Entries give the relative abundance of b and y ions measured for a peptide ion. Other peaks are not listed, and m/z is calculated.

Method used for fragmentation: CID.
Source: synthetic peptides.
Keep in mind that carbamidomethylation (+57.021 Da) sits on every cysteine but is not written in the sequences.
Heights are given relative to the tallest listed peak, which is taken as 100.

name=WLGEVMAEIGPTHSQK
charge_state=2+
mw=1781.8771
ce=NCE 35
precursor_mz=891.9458
Mass	Int.	label
275.171	1	y2+
300.171	3	b2+
357.192	2	b3+
362.203	5	y3+
434.238	1	y8++
486.235	6	b4+
499.262	5	y4+
534.278	1	y10++
585.303	8	b5+
599.798	4	y11++
600.310	2	y5+
649.332	3	y12++
697.363	39	y6+
711.348	1	b13++
713.853	3	y13++
716.344	8	b6+
742.364	44	y14++
754.384	100	y7+
787.381	8	b7+
798.906	7	y15++
818.893	4	b15++
867.468	42	y8+
916.423	15	b8+
996.511	33	y9+
1029.507	24	b9+
1067.548	47	y10+
1086.529	14	b10+
1183.582	1	b11+
1198.589	58	y11+
1284.629	2	b12+
1297.657	23	y12+
1421.688	9	b13+
1426.699	2	y13+
1483.721	15	y14+
1508.720	4	b14+
1596.805	1	y15+
1636.779	2	b15+

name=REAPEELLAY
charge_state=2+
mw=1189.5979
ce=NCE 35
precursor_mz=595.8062
Mass	Int.	label
182.081	3	y1+
253.118	8	y2+
286.151	1	b2+
292.145	1	b5++
357.188	1	b3+
366.202	2	y3+
413.209	8	b7++
454.241	1	b4+
469.751	40	b8++
479.286	1	y4+
505.269	100	b9++
583.283	1	b5+
608.329	1	y5+
712.326	3	b6+
737.372	1	y6+
825.410	10	b7+
834.424	1	y7+
905.461	1	y8+
938.494	17	b8+
1009.531	8	b9+

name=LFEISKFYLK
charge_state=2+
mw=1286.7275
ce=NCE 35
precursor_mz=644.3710
Mass	Int.	label
260.197	6	y2+
261.160	34	b2+
390.202	38	b3+
393.231	1	y6++
423.260	12	y3+
433.245	1	b7++
449.773	4	y7++
503.286	7	b4+
514.295	65	y8++
514.776	65	b8++
570.329	29	y4+
571.318	6	b9++
587.829	83	y9++
590.318	4	b5+
698.424	23	y5+
718.413	4	b6+
785.456	91	y6+
865.482	9	b7+
898.540	70	y7+
1027.582	100	y8+
1028.545	52	b8+
1141.629	32	b9+
1174.651	6	y9+

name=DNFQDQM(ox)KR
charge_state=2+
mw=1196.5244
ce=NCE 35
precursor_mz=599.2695
Mass	Int.	label
175.119	3	y1+
230.077	13	b2+
303.214	5	y2+
347.171	1	y5++
377.146	9	b3+
411.200	3	y6++
450.249	3	y3+
484.735	27	y7++
512.214	5	b8++
541.756	100	y8++
578.308	56	y4+
620.231	9	b5+
693.335	30	y5+
748.290	3	b6+
821.393	19	y6+
895.325	3	b7+
968.462	6	y7+
1023.420	7	b8+

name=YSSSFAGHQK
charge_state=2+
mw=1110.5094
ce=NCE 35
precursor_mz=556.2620
Mass	Int.	label
251.103	24	b2+
270.648	1	y5++
275.171	19	y2+
338.135	1	b3+
344.182	8	y6++
387.698	7	y7++
412.230	10	y3+
419.180	1	b8++
425.167	2	b4+
431.214	99	y8++
469.252	57	y4+
474.730	63	y9++
483.209	1	b9++
540.289	75	y5+
572.235	4	b5+
643.272	4	b6+
687.357	55	y6+
700.294	1	b7+
774.389	57	y7+
837.353	41	b8+
861.421	100	y8+
948.453	21	y9+
965.411	16	b9+

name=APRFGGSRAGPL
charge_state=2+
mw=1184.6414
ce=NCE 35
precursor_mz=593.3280
Mass	Int.	label
169.097	1	b2+
229.155	38	y2+
286.176	11	y3+
293.658	1	b6++
325.198	16	b3+
329.188	1	y7++
337.174	1	b7++
357.213	4	y4+
415.225	47	b8++
431.233	1	y9++
450.744	9	b9++
472.267	4	b4+
479.254	21	b10++
509.283	100	y10++
513.314	11	y5+
527.781	83	b11++
529.288	8	b5+
557.809	21	y11++
586.310	5	b6+
600.346	3	y6+
657.368	12	y7+
673.342	6	b7+
714.389	47	y8+
829.443	4	b8+
861.458	97	y9+
900.480	1	b9+
957.501	2	b10+
1017.559	3	y10+
1054.554	13	b11+